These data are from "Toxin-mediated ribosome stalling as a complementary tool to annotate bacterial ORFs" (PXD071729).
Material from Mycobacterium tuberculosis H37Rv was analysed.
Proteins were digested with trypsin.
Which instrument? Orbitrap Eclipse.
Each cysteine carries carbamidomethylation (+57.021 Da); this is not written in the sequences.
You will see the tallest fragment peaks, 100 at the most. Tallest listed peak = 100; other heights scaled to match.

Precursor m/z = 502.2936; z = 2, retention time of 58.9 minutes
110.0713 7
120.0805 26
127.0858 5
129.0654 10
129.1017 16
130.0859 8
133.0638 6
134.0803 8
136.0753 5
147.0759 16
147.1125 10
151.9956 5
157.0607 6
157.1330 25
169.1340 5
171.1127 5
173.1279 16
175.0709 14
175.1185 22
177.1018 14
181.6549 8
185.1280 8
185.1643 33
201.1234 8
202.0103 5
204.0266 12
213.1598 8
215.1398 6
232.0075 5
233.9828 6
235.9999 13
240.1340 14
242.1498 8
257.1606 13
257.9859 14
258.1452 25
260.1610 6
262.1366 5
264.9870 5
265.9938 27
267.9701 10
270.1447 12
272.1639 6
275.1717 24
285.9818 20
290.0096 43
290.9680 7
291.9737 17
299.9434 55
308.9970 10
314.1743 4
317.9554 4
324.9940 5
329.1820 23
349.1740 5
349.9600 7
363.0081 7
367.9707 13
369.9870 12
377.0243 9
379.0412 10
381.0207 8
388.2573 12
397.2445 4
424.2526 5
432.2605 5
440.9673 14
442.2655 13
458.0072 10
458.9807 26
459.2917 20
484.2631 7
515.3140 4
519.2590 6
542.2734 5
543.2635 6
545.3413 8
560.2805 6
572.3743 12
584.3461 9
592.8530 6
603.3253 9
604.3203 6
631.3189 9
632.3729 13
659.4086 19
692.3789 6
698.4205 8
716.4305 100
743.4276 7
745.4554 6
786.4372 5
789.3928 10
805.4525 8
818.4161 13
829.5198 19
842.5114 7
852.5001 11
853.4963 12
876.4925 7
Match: SSIGSLAIQK
Chance of being right: 0.99
PTMs: none | Chemical formula: C43H78N12O15 | Calculated mass: 1002.5710 Da | Error: +1.7 ppm | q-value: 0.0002
Marked peaks: 129.1017 -> y1-H2O; 130.0859 -> y1-NH3; 147.0759 -> a2; 147.1125 -> y1; 157.0607 -> b2-H2O; 175.0709 -> b2; 257.1606 -> y2-H2O; 258.1452 -> y2-NH3; 260.1610 -> a3; 270.1447 -> b3-H2O; 275.1717 -> y2; 329.1820 -> internal-GSLA; 388.2573 -> y3; 442.2655 -> y4-NH3; 459.2917 -> y4; 572.3743 -> y5; 659.4086 -> y6; 698.4205 -> y7-H2O; 716.4305 -> y7; 829.5198 -> y8